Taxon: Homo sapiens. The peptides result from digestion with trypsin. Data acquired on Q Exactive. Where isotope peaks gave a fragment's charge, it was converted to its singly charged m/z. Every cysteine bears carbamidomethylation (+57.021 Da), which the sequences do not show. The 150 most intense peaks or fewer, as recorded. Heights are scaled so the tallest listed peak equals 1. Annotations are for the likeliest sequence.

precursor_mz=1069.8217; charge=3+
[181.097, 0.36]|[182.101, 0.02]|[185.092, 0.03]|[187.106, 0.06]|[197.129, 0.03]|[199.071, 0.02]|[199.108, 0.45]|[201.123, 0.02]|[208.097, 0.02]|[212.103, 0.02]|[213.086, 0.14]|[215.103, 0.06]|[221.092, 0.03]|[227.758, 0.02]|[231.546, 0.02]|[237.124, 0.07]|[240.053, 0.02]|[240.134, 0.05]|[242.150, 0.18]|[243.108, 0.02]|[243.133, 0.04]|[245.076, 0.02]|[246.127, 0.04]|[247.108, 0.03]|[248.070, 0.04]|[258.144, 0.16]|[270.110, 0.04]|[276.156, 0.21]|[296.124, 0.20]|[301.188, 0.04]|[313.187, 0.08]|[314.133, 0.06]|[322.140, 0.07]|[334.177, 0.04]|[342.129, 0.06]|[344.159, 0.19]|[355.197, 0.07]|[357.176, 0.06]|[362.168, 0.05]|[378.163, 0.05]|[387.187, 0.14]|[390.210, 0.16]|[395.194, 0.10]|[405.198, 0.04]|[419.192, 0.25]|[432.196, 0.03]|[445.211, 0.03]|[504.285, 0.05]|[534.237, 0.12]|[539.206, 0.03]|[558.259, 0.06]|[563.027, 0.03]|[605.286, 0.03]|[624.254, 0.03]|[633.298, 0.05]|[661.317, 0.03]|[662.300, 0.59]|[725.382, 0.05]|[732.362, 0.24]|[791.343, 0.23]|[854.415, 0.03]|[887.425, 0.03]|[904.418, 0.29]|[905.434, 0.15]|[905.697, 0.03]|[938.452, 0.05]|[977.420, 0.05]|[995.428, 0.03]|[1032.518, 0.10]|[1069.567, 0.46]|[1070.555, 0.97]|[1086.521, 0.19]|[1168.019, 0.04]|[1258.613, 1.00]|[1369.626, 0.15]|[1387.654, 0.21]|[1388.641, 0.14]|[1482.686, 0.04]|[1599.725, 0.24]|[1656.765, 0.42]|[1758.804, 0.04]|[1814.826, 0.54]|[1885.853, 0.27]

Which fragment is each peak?
276.156 (y2); 405.198 (y3); 534.237 (y4); 605.286 (y5); 662.300 (y6); 791.343 (y7); 904.418 (y8); 1032.518 (y9); 1258.613 (y11); 1387.654 (y12); 1599.725 (y14); 1656.765 (y15); 1814.826 (y17); 1885.853 (y18); 215.103 (b2); 633.298 (b6); 258.144 (y2-18); 387.187 (y3-18); 1369.626 (y12-18); 395.194 (b4-18); 558.259 (b5-18); 187.106 (a2); 181.097 (int. PT-18); 185.092 (int. DP-28); 199.108 (int. PT); 213.086 (int. DP); 221.092 (int. YG); 242.150 (int. IAG); 243.133 (int. LE); 245.076 (int. DE); 248.070 (int. SC); 270.110 (int. GPD); 296.124 (int. DPT-18); 314.133 (int. DPT); 322.140 (int. TYG); 334.177 (int. YGL); 342.129 (int. PDE); 355.197 (int. PEK); 419.192 (int. PTYG); 661.317 (int. PTYGLE); 182.101 (int. PT-18 isotope)

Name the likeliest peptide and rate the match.
VDPTYGLESSCIAGTGPDEPEKLEGAEEEK (near certain, 99%)

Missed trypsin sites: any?
1 missed, following K22.

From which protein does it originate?
SWI/SNF complex subunit SMARCC1 (SMARCC1, Q92922), residues 751 to 780.

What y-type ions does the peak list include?
y2, y3, y4, y5, y6, y7, y8, y9, y11, y12, y14, y15, y17 and y18.

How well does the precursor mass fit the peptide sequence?
theoretical_mz=1069.8222; error=-0.5 ppm.